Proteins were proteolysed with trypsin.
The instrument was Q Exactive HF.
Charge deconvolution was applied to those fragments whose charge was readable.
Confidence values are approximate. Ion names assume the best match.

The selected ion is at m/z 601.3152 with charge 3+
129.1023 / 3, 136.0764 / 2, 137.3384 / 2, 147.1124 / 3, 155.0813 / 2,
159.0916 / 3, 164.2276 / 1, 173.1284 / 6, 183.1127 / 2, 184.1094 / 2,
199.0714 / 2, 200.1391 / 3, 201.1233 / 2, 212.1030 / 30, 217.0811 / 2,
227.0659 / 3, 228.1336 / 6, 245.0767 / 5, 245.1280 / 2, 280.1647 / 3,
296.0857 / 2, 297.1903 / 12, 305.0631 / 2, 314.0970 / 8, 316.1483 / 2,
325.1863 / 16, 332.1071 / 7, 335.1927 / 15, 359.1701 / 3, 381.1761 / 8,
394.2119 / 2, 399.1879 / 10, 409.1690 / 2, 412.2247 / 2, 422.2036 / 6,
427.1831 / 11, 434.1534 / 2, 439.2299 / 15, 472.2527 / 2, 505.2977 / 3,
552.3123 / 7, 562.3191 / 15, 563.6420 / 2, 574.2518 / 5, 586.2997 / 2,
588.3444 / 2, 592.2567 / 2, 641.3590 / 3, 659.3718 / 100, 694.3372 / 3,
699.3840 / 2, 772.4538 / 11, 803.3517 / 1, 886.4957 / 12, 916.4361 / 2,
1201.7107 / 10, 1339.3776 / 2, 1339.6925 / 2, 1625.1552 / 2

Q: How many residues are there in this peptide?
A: The peptide is 17 residues long.

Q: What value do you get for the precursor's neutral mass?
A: Applying (m/z − 1.00728) × 3 yields 1800.924 Da.

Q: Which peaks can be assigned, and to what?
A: y1 +K 147.1124 | y3 +ST 335.1927 | y5 +GI 505.2977 | y6 +G 562.3191 | y7 +P 659.3718 | y8 +L 772.4538 | y9 +N 886.4957 | b2 +ED 245.0767 | b3 +S 332.1071 | b5 +IF 592.2567 | b7 +PN 803.3517 | b8 +I 916.4361 | y1-H2O 129.1023 | y3-H2O^2 159.0916 | y7-H2O 641.3590 | b2-H2O 227.0659 | b3-H2O 314.0970 | b4-H2O 427.1831 | b5-H2O 574.2518 | a2 217.0811 | int(PG) 155.0813 | int(SI-CO) 173.1284 | int(SI-H2O) 183.1127 | int(PN-CO) 184.1094 | int(NI-CO) 200.1391 | int(SI) 201.1233 | int(PN) 212.1030 | int(NI) 228.1336 | int(FP) 245.1280 | int(DSI) 316.1483 | int(PNI) 325.1863 | int(FPN) 359.1701 | int(PNIN) 439.2299 | int(IFPN) 472.2527 | int(PNINL) 552.3123

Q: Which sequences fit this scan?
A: EDSIFPNINLPGGISTK 99%

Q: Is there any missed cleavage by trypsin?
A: No site was missed.

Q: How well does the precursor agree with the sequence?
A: Theoretical m/z = 601.3159, thus error = -1.1 ppm.